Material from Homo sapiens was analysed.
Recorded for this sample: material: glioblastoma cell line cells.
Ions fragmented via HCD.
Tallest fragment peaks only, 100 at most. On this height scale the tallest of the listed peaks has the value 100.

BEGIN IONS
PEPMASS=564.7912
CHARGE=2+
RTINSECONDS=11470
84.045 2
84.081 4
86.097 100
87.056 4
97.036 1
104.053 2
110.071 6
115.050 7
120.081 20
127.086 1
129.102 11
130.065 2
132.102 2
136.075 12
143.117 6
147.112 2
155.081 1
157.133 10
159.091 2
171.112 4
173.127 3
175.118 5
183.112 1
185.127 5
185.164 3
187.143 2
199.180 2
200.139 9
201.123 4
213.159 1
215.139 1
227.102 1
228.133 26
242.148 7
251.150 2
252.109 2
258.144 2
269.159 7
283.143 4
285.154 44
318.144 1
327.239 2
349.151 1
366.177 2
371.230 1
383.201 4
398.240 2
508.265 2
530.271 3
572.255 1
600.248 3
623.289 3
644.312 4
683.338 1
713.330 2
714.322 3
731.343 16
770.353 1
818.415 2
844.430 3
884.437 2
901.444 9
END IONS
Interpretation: [Carbamyl]-AIGISNFNHL
Chance of being right: 99%
Alternatives: -
Mods: carbamylation on the N-terminus
Molecular formula: C50H77N15O15
Precursor mass error: -4.0 ppm
Explained intensity: 75%
Backbone bonds with an ion: 9 of 9
Protein: Aldo-keto reductase family 1 member B1 (AKR1B1, P15121)
Residues: 156-165
Protein's organism: Homo sapiens
Peak assignments: 86.097 (immonium L/I), 87.056 (a1), 110.071 (immonium H), 115.050 (b1), 120.081 (immonium F), 132.102 (y1), 143.117 (int IG-CO), 171.112 (int IG), 173.127 (int IS-CO), 183.112 (int IS-H2O), 200.139 (a2), 201.123 (int IS), 228.133 (b2), 251.150 (y2-H2O), 252.109 (int NH), 258.144 (int GIS), 269.159 (y2), 285.154 (b3), 349.151 (int SNF), 366.177 (y6²⁺), 371.230 (int IGIS), 383.201 (y3), 398.240 (b4), 530.271 (y4), 644.312 (y5), 713.330 (y6-H2O), 714.322 (y6-NH3), 731.343 (y6), 844.430 (y7), 901.444 (y8)